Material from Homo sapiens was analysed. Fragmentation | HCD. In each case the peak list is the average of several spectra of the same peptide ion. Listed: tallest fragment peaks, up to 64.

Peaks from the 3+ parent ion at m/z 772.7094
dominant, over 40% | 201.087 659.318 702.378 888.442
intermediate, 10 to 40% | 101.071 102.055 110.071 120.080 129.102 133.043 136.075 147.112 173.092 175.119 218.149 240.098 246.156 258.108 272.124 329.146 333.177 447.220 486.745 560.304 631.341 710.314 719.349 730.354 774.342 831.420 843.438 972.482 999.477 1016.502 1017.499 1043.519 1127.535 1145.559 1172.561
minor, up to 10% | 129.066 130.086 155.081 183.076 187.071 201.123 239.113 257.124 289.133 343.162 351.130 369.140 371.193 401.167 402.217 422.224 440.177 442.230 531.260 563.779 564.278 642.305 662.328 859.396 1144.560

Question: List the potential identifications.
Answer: C(+57.02)KLEGAIAEAEQQGEAALNDAK
Match probability: 0.99

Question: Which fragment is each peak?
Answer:
101.071,imm. Q
102.055,imm. E
129.066,internal-GA
129.102,y1-18
130.086,y1-17
133.043,a1
147.112,y1
173.092,internal-AE-28
183.076,internal-AE-18
187.071,internal-EG
201.087,internal-AE
201.123,y2-17
218.149,y2
240.098,internal-EQ-18
257.124,internal-QQ
258.108,internal-EQ
272.124,internal-AEA
289.133,b2
329.146,internal-AEQ
333.177,y3
343.162,internal-LND
371.193,internal-LEGA
401.167,internal-AEAE
402.217,b3
422.224,b8^2+
447.220,y4
486.745,b9^2+
531.260,b4
560.304,y5
563.779,y11-18^2+
564.278,y11-18^2+ M+1
631.341,y6
659.318,b6
702.378,y7
831.420,y8
843.438,b8
888.442,y9
972.482,b9
999.477,y10-17
1016.502,y10
1017.499,y10 M+1
1043.519,b10
1127.535,y11-17
1144.560,y11
1172.561,b11

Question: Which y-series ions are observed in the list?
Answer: y1, y2, y3, y4, y5, y6, y7, y8, y9, y10 and y11.

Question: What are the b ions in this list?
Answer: b2, b3, b4, b6, b8, b9, b10 and b11.

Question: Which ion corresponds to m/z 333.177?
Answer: That's y3 at m/z 333.177, in other words the last 3 residues (DAK), charge 1+.